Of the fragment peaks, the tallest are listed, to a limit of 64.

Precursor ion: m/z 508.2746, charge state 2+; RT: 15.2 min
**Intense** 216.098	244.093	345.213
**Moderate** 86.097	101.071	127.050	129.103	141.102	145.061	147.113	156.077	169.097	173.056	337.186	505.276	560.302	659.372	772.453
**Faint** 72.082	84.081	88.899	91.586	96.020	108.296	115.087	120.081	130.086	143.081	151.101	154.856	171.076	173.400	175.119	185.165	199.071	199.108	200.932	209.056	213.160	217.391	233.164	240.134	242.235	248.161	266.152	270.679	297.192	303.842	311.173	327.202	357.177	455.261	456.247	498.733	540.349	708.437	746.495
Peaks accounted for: 72.08 (V immonium), 84.08 (K-NH3 immonium), 86.10 (L/I immonium), 101.07 (Q immonium), 129.10 (y1-H2O), 130.09 (y1-NH3), 145.06 (a1), 147.11 (y1), 173.06 (b1), 185.17 (internal LV-CO), 199.11 (internal PT), 213.16 (internal LV), 216.10 (a2), 244.09 (b2), 248.16 (y2), 327.20 (y3-H2O), 345.21 (y3), 357.18 (b3), 455.26 (y4-H2O), 456.25 (b4), 560.30 (y5), 659.37 (y6), 772.45 (y7)
Best hit: (+57.02)-DALVSQPTK
How sure: highly likely, 85%
Modified residues: carbamidomethylation on the N-terminus | Error: +0.1 ppm | Intensity explained: 72% | Bond coverage: 7 of 8 | From protein: Collagen alpha-1(XIV) chain (Col14a1, Q80X19) | Protein's organism: Mus musculus | Measured neutral mass: 1014.535 Da

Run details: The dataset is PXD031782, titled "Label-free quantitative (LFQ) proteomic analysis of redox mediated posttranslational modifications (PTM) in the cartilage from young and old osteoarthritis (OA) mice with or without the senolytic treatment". Organism of origin: Mus musculus. Digestion protease: trypsin. The instrument used was Q Exactive HF.